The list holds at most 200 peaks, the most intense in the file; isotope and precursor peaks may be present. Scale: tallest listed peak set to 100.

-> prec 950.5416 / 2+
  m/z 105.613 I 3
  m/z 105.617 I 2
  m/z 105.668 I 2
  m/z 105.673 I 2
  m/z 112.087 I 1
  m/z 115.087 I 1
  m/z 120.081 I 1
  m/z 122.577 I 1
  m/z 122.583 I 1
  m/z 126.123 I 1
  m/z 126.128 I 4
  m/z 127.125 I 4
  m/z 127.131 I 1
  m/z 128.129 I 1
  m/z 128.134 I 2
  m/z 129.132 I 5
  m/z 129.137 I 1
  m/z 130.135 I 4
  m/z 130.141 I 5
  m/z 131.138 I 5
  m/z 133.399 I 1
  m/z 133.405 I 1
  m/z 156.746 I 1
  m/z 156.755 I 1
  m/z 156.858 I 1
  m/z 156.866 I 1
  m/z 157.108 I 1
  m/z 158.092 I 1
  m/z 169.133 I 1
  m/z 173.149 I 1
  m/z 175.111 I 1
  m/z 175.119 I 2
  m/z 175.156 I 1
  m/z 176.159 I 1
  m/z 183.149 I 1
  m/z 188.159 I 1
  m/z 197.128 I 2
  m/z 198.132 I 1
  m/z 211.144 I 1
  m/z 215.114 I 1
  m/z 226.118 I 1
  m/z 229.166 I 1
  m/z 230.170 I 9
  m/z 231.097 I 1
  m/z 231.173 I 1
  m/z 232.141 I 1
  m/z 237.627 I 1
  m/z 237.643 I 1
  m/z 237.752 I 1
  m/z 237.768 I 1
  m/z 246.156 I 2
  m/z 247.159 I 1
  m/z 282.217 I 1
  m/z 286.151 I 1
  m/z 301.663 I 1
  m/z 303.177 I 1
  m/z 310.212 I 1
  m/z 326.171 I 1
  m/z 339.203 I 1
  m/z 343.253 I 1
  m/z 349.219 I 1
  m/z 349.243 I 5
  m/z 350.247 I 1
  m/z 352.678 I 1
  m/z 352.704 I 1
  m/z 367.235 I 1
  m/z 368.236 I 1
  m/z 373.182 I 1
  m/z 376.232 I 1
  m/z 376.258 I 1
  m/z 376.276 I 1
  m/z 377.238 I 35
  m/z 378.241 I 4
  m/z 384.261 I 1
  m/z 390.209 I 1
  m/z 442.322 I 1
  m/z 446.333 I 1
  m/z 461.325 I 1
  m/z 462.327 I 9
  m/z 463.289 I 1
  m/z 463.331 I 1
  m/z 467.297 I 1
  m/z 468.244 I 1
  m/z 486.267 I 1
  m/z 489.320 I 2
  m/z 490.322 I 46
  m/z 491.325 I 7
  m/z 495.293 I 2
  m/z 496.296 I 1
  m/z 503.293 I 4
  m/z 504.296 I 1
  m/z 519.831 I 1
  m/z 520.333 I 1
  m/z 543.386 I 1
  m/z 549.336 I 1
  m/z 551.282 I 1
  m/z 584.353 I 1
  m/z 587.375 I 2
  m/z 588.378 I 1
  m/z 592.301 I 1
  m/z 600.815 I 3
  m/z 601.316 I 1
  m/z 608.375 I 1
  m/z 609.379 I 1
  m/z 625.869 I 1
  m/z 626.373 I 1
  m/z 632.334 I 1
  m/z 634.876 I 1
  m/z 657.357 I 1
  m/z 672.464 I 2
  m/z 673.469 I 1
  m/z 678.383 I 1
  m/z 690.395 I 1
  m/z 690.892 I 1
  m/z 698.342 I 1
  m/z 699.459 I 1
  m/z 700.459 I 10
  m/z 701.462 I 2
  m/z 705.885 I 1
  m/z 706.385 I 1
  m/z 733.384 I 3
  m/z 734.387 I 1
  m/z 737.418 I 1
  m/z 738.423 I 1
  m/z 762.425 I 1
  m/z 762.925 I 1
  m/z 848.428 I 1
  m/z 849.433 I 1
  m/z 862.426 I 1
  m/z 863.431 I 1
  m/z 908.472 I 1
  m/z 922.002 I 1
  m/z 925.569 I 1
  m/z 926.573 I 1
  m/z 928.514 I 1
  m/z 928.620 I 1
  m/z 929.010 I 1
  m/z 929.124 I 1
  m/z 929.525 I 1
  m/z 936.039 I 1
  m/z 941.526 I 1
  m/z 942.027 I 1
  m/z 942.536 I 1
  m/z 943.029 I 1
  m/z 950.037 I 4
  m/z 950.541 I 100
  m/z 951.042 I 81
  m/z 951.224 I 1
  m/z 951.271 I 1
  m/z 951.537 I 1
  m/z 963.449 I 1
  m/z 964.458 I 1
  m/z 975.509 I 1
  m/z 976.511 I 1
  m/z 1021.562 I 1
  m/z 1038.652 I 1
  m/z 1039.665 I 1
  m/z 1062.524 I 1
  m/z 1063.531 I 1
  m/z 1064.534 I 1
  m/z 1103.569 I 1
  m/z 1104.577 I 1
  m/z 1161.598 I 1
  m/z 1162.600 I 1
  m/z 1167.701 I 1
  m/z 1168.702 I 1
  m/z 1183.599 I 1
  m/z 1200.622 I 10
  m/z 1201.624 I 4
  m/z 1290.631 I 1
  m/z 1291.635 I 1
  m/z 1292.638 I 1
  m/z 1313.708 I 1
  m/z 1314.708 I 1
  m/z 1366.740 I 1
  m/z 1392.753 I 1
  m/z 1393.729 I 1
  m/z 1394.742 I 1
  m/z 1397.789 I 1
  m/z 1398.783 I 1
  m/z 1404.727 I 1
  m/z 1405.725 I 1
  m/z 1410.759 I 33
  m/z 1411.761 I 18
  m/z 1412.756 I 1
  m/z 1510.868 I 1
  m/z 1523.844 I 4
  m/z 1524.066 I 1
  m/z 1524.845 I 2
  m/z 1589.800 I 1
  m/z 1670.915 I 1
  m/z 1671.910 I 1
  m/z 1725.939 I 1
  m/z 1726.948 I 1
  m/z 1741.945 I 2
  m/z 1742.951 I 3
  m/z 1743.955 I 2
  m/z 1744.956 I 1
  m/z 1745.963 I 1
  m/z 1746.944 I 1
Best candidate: [TMT6plex]-FIPLPQLETELSAGR, 99%
Mods: a TMT 6/10/11-plex tag on the N-terminus | Chemical formula: C84[13C]4H143N20[15N]O25 | Precursor mass error: +0.9 ppm | Share of listed intensity explained: 86% | Backbone bonds with an ion: 14 of 14 | Taxon: Oceanidesulfovibrio marinus
Identified fragments: 112.087 is imm R-NH3 | 120.081 is imm F | 126.123 is reporter | 126.128 is reporter | 127.125 is reporter | 127.131 is reporter | 128.129 is reporter | 128.134 is reporter | 129.132 is reporter | 129.137 is reporter | 130.135 is reporter | 130.141 is reporter | 131.138 is reporter | 157.108 is y_1-H2O | 158.092 is y_1-NH3 | 175.119 is y_1 | 183.149 is IP-CO internal | 211.144 is IP internal | 215.114 is y_2-NH3 | 226.118 is PQ internal | 230.170 is whole tag | 231.097 is ET internal | 231.173 is whole tag isotope | 232.141 is y_2 | 286.151 is y_3-NH3 | 303.177 is y_3 | 339.203 is LPQ internal | 349.243 is a_1 | 350.247 is a_1 isotope | 373.182 is y_4-NH3 | 377.238 is b_1 | 378.241 is b_1 isotope | 390.209 is y_4 | 462.327 is a_2 | 463.331 is a_2 isotope | 468.244 is PQLE internal | 486.267 is y_5-NH3 | 490.322 is b_2 | 491.325 is b_2 isotope | 503.293 is y_5 | 504.296 is y_5 isotope | 549.336 is PLPQL internal | 587.375 is b_3 | 588.378 is b_3 isotope | 592.301 is y_11-NH3++ | 600.815 is y_11++ | 601.316 is y_11++ isotope | 632.334 is y_6 | 657.357 is y_12++ | 672.464 is a_4 | 673.469 is a_4 isotope | 678.383 is PLPQLE internal | 700.459 is b_4 | 701.462 is b_4 isotope | 705.885 is y_13++ | 706.385 is y_13++ isotope | 733.384 is y_7 | 734.387 is y_7 isotope | 762.425 is y_14++ | 762.925 is y_14++ isotope | 862.426 is y_8 | 863.431 is y_8 isotope | 925.569 is b_6 | 926.573 is b_6 isotope | 950.541 is precursor++ | 951.042 is precursor++ isotope | 951.537 is precursor++ 2nd isotope | 975.509 is y_9 | 976.511 is y_9 isotope | 1038.652 is b_7 | 1103.569 is y_10 | 1104.577 is y_10 isotope | 1167.701 is b_8 | 1168.702 is b_8 isotope | 1183.599 is y_11-NH3 | 1200.622 is y_11 | 1201.624 is y_11 isotope | 1313.708 is y_12 | 1314.708 is y_12 isotope | 1392.753 is y_13-H2O | 1393.729 is y_13-NH3 | 1394.742 is y_13-NH3 isotope | 1397.789 is b_10 | 1398.783 is b_10 isotope | 1410.759 is y_13 | 1411.761 is y_13 isotope | 1412.756 is y_13 2nd isotope | 1510.868 is b_11 | 1523.844 is y_14 | 1524.845 is y_14 isotope

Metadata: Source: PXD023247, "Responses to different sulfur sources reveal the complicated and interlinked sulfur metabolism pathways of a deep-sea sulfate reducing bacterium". The sample originates from Oceanidesulfovibrio marinus. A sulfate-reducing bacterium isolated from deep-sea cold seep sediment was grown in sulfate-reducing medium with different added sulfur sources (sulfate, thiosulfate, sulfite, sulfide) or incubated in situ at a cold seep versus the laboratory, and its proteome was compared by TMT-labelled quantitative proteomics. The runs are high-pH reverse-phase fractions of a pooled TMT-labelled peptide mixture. enzyme=trypsin. Instrument used: Q Exactive Plus. Fragmentation used: HCD.